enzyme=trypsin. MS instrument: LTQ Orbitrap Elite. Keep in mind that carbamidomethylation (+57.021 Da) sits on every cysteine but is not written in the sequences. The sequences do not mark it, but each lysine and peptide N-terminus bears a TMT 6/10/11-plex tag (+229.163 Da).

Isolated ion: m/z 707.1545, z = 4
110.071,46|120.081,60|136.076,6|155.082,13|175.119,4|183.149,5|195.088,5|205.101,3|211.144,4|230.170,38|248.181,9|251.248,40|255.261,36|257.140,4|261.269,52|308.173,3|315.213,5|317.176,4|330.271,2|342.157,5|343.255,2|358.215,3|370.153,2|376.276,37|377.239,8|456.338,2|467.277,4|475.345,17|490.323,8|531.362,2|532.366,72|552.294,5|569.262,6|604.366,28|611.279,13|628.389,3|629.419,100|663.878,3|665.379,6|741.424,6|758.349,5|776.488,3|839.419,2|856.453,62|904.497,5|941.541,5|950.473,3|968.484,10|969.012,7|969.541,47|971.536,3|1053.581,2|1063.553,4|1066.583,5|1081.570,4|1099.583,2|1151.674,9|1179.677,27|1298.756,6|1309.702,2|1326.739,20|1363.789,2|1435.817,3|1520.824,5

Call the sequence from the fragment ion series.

For the precursor at m/z 707.1545 in charge state 4+, the neutral mass is 2824.589 Da.

The y ladder begins at 19.018 (water plus a proton) and is read from the C-terminus:
y1 376.276: +357.258 = K(+229.16)
y2 475.345: +99.069 = V
y3 532.366: +57.021 = G
y4 629.419: +97.053 = P
y5 776.488: +147.069 = F
Going from the last y ion to the whole peptide (MH+): 2049.11 = a gap that this step does not resolve

From a start of one proton (1.007), the b ions read from the N-terminal end:
b1 377.239: +376.232 = F with the terminal +229.16
b2 490.323: +113.084 = L/I
b3 604.366: +114.043 = N
b4 741.424: +137.058 = H
b5 856.453: +115.029 = D
b6 969.541: +113.088 = L/I
b7 1066.583: +97.042 = P
b8 1179.677: +113.094 = L/I
b9 1326.739: +147.062 = F
b11 1520.824: +194.085 = a gap, perhaps G + H

Joining the ladders at b 1520.824 and y 776.488: 529.29 = a gap that this step does not resolve

Combined: FLNHDLPLF[gap 194.085][gap 529.29]FPGVK. These steps give only the mass of each gap. L stands for leucine or isoleucine, which have the same mass.

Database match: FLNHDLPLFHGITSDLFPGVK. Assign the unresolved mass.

HG accounts for the 194.085 gap (calc. 194.080).
ITSDL accounts for the 529.29 gap (calc. 529.275).
The peptide's calculated mass is 2824.568 Da.

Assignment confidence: 90%
Interpreted peaks: 376.276: y1; 475.345: y2; 532.366: y3; 629.419: y4; 315.213: y4++; 776.488: y5; 377.239: b1; 490.323: b2; 604.366: b3; 741.424: b4; 856.453: b5; 969.541: b6; 1066.583: b7; 1179.677: b8; 1326.739: b9; 663.878: b9++; 1520.824: b11; 969.012: b15++; 839.419: b5-NH3; 941.541: a6; 1151.674: a8; 1298.756: a9; 155.082: int. PG; 183.149: int. LP-CO; 195.088: int. HG; 211.144: int. LP; 308.173: int. HGI; 342.157: int. FHG; 358.215: int. PLF; 552.294: int. PLFHG; 665.379: int. PLFHGI; 110.071: immonium H; 120.081: immonium F; 230.170: tag ion